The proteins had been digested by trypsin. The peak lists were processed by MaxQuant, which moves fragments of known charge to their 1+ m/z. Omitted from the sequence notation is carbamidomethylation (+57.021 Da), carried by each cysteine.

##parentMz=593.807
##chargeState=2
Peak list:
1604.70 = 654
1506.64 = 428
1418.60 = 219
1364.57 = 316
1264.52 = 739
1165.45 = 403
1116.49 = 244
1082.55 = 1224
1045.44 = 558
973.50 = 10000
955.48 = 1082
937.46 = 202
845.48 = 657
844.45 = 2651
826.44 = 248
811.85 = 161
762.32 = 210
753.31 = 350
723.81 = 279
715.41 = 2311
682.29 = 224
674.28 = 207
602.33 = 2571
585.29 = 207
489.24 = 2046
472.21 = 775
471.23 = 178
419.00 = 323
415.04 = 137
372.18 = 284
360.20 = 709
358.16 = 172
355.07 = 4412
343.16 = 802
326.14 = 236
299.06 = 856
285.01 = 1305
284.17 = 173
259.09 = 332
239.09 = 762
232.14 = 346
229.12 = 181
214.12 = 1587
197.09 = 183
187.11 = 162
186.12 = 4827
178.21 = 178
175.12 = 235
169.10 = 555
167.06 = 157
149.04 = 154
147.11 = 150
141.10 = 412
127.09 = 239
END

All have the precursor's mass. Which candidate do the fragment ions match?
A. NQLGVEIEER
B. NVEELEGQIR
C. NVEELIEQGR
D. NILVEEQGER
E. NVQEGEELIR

Option: C; peptide: NVEELIEQGR.

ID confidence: 99%
Peak annotations: y1 = 175.12, a2 = 186.12, b2-17 = 197.09, b2 = 214.12, int VE = 229.12, y2 = 232.14, int EE = 259.09, b3-17 = 326.14, b3 = 343.16, int VEE = 358.16, y3 = 360.20, int EEL = 372.18, y4-18 = 471.23, b4 = 472.21, y4 = 489.24, b5 = 585.29, y5 = 602.33, y6 = 715.41, y7-18 = 826.44, y7 = 844.45, b8-18 = 937.46, b8 = 955.48, y8 = 973.50